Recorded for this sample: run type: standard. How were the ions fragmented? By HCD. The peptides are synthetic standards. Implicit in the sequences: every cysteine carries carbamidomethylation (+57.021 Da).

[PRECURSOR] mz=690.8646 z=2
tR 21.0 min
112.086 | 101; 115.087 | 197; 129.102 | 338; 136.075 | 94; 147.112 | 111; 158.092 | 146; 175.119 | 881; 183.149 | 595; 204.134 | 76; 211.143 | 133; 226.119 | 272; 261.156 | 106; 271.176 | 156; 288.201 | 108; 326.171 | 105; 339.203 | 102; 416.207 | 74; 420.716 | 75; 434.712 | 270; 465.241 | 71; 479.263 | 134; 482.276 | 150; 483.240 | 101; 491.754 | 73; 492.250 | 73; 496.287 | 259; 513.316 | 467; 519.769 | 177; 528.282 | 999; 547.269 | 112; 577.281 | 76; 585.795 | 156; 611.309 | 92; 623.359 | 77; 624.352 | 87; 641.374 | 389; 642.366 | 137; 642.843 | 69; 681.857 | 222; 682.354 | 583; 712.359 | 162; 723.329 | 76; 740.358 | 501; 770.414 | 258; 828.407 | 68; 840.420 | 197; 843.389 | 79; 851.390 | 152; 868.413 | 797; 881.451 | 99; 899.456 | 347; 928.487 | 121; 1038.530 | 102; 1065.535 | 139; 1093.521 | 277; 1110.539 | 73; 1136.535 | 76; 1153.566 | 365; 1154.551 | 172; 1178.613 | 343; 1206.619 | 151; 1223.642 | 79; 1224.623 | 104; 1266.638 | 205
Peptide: PLDREEQPQLR (very high)
Calculated monoisotopic mass: 1379.7157 Da
Mass error: -0.8 ppm
Neutral mass: 1379.715 Da
Fragment annotation:
R-NH3 immonium 112.086
y1-NH3 158.092
y1 175.119
a2 183.149
b2 211.143
internal QP 226.119
y2-NH3 271.176
y2 288.201
b3 326.171
internal PQL 339.203
b7^2 434.712
b4-NH3 465.241
b4 482.276
b8^2 483.240
y4-NH3 496.287
y4 513.316
y8-NH3^2 519.769
y8^2 528.282
b9^2 547.269
y9-NH3^2 577.281
y9^2 585.795
b5 611.309
y5-NH3 624.352
y5 641.374
p-H2O^2 681.857
p-NH3^2 682.354
a6 712.359
b6-NH3 723.329
b6 740.358
y6 770.414
a7 840.420
b7-NH3 851.390
b7 868.413
y7-H2O 881.451
y7 899.456
y8-NH3 1038.530
a9 1065.535
b9 1093.521
y9-NH3 1153.566
a10 1178.613
b10 1206.619
y10-NH3 1266.638